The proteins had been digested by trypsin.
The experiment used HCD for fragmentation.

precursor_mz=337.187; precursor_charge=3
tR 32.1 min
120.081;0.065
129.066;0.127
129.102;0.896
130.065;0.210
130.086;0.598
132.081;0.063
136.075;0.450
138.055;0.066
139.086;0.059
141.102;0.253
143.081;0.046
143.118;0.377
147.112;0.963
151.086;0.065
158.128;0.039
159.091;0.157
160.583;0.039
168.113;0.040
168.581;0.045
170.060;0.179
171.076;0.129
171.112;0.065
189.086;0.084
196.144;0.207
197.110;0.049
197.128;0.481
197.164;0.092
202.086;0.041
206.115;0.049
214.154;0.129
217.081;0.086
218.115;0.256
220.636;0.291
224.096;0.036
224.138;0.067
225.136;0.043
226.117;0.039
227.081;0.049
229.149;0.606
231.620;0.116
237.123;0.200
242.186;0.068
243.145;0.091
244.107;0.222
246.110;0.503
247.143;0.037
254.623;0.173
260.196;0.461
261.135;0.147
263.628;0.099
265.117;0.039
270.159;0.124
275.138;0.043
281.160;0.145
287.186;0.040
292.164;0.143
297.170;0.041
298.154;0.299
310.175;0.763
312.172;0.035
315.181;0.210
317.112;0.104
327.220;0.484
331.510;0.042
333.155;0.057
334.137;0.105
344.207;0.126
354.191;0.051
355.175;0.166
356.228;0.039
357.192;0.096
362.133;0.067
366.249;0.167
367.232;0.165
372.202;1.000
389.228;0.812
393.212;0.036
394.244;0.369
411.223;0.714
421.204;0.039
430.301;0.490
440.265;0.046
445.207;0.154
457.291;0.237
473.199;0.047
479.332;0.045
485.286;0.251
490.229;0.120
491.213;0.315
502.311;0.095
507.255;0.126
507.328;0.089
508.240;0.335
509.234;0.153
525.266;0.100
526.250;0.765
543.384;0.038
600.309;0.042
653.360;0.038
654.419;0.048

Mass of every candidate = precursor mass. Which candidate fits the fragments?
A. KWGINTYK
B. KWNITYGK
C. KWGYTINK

Pick A, KWGINTYK. In terms of matched b and y ions, the counts are 9 for A, 2 for B and 3 for C.

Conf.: confident, 99%
Fragment matches:
129.102 y1-H2O
130.086 y1-NH3
136.075 imm. Y
147.112 y1
159.091 imm. W
197.110 y3-H2O++
206.115 y3++
243.145 b4++
254.623 y4-NH3++
287.186 a2
292.164 y2-H2O
297.170 b2-H2O
298.154 b2-NH3
310.175 y2
315.181 b2
331.510 prec-NH3+++
344.207 a3
354.191 b3-H2O
355.175 b3-NH3
357.192 internal WGI
372.202 b3
393.212 y3-H2O
411.223 y3
457.291 a4
485.286 b4
507.255 y4-H2O
508.240 y4-NH3
525.266 y4